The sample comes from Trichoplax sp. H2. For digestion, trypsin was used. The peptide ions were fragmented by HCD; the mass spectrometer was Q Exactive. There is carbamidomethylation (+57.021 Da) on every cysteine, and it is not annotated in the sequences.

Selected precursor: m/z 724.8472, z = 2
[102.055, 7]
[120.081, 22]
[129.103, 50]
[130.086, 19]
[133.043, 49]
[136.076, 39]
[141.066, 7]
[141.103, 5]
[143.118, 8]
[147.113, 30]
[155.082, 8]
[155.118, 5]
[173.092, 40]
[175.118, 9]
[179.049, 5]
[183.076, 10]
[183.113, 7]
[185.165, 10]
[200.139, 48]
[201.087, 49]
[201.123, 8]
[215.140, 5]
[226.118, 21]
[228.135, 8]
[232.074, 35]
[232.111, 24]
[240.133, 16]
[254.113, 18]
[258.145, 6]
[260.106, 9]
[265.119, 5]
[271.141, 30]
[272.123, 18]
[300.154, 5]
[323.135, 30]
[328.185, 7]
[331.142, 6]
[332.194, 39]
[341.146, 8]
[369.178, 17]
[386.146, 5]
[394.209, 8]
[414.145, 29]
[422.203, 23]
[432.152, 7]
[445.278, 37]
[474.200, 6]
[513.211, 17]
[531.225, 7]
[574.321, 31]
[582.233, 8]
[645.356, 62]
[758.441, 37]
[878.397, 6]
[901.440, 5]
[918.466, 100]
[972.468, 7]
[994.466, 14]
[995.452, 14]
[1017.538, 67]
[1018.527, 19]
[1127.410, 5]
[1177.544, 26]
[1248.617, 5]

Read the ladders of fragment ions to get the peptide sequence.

Precursor record: m/z 724.8472 | charge 2+ | neutral mass 1447.680 Da.

y ions in order from the C-terminus, measured from water plus a proton (19.018):
y1 147.113: +128.095 = K
y3 332.194: +185.081 = perhaps A + N, or G + Q (order unknown)
y4 445.278: +113.084 = L/I
y5 574.321: +129.043 = E
y6 645.356: +71.035 = A
y7 758.441: +113.085 = L/I
y8 918.466: +160.025 = C(+57.02)
y9 1017.538: +99.072 = V
y11 1248.617: +231.079 = perhaps A + C(+57.02) (order unknown)
Last y -> MH+ (whole peptide): 200.07 = perhaps A + E (order unknown)

For the b series, read from the N-terminus and start from a proton (1.007):
b2 201.087: +200.080 = perhaps A + E (order unknown)
b3 272.123: +71.036 = A
b4 432.152: +160.029 = C(+57.02)
b5 531.225: +99.073 = V

That gives [gap 200.080]ACVCLAEL[gap 185.081]K; these steps do not settle the rest. L = Leu or Ile.

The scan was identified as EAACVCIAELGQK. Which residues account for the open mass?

200.080 Da is EA, whose residues add up to 200.080.
185.081 Da is GQ, whose residues add up to 185.080.
Total: 1447.680 Da calculated, 1447.680 Da from the precursor.

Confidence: 0.99
Peak annotations:
m/z 102.055: a1
m/z 129.103: y1-H2O
m/z 130.086: y1-NH3
m/z 133.043: imm(C(cam))
m/z 147.113: y1
m/z 173.092: a2
m/z 183.076: b2-H2O
m/z 201.087: b2
m/z 232.074: internal AC
m/z 232.111: internal CV-CO
m/z 254.113: b3-H2O
m/z 258.145: y2-NH3
m/z 260.106: internal CV
m/z 272.123: b3
m/z 300.154: internal ELG
m/z 331.142: internal ACV
m/z 332.194: y3
m/z 414.145: b4-H2O
m/z 432.152: b4
m/z 445.278: y4
m/z 474.200: internal CIAE
m/z 513.211: b5-H2O
m/z 531.225: b5
m/z 574.321: y5
m/z 645.356: y6
m/z 758.441: y7
m/z 901.440: y8-NH3
m/z 918.466: y8
m/z 1017.538: y9
m/z 1248.617: y11